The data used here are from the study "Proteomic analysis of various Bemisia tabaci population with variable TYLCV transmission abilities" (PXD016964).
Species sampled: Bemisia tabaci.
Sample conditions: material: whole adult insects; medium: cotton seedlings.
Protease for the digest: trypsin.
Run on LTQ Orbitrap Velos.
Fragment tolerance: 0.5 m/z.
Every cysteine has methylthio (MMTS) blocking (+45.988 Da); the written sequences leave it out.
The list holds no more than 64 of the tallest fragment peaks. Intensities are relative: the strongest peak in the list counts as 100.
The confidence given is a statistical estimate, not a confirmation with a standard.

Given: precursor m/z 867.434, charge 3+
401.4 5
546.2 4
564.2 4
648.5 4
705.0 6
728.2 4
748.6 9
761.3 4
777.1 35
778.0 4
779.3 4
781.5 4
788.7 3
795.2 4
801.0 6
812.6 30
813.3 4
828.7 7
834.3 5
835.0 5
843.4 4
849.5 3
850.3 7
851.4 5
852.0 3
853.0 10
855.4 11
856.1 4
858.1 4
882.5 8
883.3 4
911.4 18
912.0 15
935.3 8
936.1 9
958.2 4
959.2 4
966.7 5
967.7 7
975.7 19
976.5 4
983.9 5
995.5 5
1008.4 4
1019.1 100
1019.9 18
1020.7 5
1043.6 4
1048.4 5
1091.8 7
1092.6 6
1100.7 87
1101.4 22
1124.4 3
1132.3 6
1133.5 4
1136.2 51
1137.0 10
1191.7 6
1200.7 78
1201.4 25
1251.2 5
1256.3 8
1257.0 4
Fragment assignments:
- 781.5: y7+
- 882.5: y8+ +T
- 995.5: y9+ +I
- 705.0: y12++ +LYH
- 748.6: y13++ +S
- 777.1: y14++ +G
- 812.6: y15++ +A
- 911.4: y17++ +VV
- 975.7: y18++ +Q
- 1019.1: y19++ +S
- 1100.7: y20++ +Y
- 1136.2: y21++ +A
- 1200.7: y22++ +E
- 1251.2: y23++ +T
- 564.2: b5+
- 779.3: b7+ +SQ
- 1048.4: b10+ +VVA
- 853.0: y16-H2O++
- 546.2: b5-H2O+
- 761.3: b7-H2O+
- 883.3: y8+ isotope
Proposed sequence: VTEAYSQVVAGSLYHITMEVSTSK, 0.99
Molecular formula: C114H182N28O39S | Monoisotopic mass: 2599.2840 Da | Bonds covered: 14 of 23 | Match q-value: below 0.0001 | From protein: Cystatin domain-containing protein (A0A9E8AH33) | Order not shown by the fragments: L13-H15, M18-K24